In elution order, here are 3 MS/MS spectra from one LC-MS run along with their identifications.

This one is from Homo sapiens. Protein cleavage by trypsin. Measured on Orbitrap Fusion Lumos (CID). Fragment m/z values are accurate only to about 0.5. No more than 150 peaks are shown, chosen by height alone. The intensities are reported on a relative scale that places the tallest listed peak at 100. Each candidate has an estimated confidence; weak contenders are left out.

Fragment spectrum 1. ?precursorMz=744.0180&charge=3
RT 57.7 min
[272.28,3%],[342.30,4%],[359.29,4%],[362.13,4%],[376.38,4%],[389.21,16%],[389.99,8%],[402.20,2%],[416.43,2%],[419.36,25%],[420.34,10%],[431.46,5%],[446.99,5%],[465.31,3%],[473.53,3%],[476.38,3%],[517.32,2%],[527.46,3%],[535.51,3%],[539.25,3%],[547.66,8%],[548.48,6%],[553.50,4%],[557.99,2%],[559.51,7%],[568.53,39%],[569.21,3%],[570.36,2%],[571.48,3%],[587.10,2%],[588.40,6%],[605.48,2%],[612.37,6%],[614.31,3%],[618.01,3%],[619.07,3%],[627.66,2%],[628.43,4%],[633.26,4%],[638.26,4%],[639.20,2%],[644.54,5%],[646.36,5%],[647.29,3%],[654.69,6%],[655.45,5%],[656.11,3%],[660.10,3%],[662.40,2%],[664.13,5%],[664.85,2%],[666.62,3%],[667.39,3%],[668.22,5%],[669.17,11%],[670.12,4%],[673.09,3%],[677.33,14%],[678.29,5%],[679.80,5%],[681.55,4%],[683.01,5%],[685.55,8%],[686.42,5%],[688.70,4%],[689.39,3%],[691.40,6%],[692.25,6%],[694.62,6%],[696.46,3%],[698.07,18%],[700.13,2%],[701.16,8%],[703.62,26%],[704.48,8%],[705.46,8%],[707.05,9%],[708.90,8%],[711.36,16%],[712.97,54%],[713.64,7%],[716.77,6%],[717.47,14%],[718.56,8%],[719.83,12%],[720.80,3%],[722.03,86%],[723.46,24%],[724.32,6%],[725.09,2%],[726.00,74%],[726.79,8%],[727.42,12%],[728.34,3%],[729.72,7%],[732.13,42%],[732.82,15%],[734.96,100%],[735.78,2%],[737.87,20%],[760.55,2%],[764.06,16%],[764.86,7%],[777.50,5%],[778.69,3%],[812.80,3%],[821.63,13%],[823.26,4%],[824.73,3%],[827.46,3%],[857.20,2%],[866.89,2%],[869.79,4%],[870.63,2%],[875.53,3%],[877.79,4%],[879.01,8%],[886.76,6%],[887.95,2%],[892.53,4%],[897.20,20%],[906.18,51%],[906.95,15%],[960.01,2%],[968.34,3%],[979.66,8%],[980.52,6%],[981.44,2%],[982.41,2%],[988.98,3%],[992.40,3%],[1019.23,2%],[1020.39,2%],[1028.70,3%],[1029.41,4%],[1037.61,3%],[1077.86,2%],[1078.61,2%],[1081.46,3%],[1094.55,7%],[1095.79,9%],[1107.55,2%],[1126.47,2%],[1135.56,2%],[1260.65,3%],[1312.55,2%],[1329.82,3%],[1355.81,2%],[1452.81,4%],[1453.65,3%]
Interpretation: [TMT6plex]-SRDDLYDQDDSRDFPR selected as M+1 (very high, 99%)
Modifications: a TMT 6/10/11-plex tag on the N-terminus | Calculated monoisotopic mass: 2228.0297 Da | Cleavages seen: 8 of 15 | Measured neutral mass: 2229.032 Da (M+1 peak) | Order not shown by the fragments: S1-R2, L5-D7, Q8-D9, S11-D13, P15-R16
Peak labels:
ion	m/z
y2+	272.28
y3+	419.36
y6+	777.50
y6++	389.21
y7+	892.53
y9+	1135.56
y9++	568.53
y12++	764.06
y13++	821.63
y14++	879.01
b3+	588.40
b7+	1094.55
b9++	669.17
b13++	906.18
b13-H2O++	897.20
precursor-H2O+++	737.87
y3+ iso1	420.34

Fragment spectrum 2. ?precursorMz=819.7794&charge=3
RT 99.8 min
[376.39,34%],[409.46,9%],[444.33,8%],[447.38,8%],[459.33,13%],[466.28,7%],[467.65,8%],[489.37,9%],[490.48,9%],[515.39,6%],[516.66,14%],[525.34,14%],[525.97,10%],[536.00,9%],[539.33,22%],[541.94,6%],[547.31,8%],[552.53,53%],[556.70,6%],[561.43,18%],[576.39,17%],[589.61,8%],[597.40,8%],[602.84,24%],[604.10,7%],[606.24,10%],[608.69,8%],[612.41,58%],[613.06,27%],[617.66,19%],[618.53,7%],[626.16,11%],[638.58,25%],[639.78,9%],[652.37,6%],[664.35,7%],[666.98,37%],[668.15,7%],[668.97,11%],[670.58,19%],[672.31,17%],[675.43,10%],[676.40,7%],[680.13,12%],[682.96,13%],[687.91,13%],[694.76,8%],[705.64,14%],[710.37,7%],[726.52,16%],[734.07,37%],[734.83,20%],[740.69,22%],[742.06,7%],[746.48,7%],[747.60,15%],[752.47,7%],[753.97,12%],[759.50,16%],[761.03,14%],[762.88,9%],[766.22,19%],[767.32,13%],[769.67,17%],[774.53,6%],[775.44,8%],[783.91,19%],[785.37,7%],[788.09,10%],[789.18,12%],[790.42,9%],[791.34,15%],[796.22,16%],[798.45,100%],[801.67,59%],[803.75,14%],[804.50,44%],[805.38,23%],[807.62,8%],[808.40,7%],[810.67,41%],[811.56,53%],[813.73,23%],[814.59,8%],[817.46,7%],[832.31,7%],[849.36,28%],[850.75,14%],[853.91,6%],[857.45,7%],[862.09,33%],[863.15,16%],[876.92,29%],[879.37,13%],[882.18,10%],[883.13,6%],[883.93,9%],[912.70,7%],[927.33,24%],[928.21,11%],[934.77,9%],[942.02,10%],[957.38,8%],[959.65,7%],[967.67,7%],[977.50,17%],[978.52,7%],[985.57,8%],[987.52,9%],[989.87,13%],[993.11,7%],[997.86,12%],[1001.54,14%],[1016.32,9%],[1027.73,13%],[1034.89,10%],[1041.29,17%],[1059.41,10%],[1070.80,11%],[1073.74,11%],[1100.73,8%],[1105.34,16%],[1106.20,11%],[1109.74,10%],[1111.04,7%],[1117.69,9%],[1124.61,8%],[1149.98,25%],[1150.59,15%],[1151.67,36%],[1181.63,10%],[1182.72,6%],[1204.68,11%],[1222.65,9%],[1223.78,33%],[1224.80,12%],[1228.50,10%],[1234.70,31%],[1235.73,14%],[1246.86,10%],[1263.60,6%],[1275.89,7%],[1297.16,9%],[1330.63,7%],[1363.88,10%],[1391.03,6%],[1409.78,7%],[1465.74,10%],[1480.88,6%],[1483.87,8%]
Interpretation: [TMT6plex]-K[TMT6plex]ETC[Carbamidomethyl]VQAGFQDMNIK[TMT6plex] selected as M+1 (very high, 99%)
Modifications: a TMT 6/10/11-plex tag on the N-terminus, a TMT 6/10/11-plex tag on K1, carbamidomethylation on C4 and a TMT 6/10/11-plex tag on K15 | Calculated monoisotopic mass: 2455.3172 Da | Cleavages seen: 7 of 14 | Measured neutral mass: 2456.316 Da (M+1 peak) | Order not shown by the fragments: K1-T3, C4-Q6, F9-Q10, M12-I14
Peak labels:
ion	m/z
y1+	376.39
y4+	734.07
y5+	849.36
y7+	1124.61
y8+	1181.63
b3+	817.46
b3++	409.46
b6+	1204.68
b6++	602.84
b7++	638.58
b8++	666.98
b10++	804.50
b11++	862.09
b14++	1041.29
y2+ or b4++	489.37
y11++ or b9++	740.69
y6+ or b4+	977.50
y8+ iso1	1182.72

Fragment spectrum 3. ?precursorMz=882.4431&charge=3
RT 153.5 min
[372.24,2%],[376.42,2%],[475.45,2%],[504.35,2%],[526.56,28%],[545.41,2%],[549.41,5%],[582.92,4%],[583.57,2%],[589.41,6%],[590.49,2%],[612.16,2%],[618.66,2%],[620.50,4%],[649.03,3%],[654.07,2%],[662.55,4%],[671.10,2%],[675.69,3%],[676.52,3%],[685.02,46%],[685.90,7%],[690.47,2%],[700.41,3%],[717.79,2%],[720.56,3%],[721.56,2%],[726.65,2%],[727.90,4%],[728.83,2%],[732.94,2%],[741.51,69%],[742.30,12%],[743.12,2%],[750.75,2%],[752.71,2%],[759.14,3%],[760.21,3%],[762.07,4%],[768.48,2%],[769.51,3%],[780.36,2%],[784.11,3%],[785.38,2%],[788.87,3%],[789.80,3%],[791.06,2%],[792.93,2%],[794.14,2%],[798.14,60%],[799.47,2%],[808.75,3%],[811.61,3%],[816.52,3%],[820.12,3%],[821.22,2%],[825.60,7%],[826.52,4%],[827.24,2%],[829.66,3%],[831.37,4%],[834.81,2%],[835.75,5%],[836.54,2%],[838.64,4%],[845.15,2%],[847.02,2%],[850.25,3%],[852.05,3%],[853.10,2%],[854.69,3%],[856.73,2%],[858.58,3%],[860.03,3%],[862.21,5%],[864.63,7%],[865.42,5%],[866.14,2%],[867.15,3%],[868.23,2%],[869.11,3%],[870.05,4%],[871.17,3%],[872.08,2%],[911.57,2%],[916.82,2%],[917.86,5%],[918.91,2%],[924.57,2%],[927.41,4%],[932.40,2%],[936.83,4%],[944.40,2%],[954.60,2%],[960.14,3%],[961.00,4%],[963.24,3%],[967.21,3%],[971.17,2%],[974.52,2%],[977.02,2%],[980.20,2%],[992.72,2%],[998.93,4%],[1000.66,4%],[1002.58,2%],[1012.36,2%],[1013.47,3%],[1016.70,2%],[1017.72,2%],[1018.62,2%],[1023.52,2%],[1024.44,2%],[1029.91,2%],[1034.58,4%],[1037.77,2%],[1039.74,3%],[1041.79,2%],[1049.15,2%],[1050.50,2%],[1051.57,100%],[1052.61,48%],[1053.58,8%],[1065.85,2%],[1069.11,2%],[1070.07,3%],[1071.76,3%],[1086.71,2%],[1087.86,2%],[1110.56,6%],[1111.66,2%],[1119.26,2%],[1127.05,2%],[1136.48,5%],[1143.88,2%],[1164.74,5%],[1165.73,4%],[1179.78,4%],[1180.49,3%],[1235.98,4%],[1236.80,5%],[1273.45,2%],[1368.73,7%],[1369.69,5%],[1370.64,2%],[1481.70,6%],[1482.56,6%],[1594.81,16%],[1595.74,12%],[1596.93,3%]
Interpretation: [TMT6plex]-VFIMDN[Deamidated]C[Carbamidomethyl]EELIPEYLNFIR (high, 95%)
Modifications: a TMT 6/10/11-plex tag on the N-terminus, deamidation on N6 and carbamidomethylation on C7 | Calculated monoisotopic mass: 2644.3120 Da | Cleavages seen: 8 of 18 | Measured neutral mass: 2644.307 Da | Order not shown by the fragments: V1-I3, D5-C7, P12-E13, Y14-L15, N16-R19
Peak labels:
ion	m/z
y4+	549.41
y6+	825.60
y8+	1051.57
y8++	526.56
y9+	1164.74
b3+	589.41
b4+	720.56
b7+	1110.56
b9+	1368.73
b9++	685.02
b10+	1481.70
b10++	741.51
b11+	1594.81
b11++	798.14
b3+ iso1	590.49
y6+ iso1	826.52
y8+ iso1	1052.61
b7+ iso1	1111.66
y9+ iso1	1165.73
b9+ iso1	1369.69
b10+ iso1	1482.56
b11+ iso1	1595.74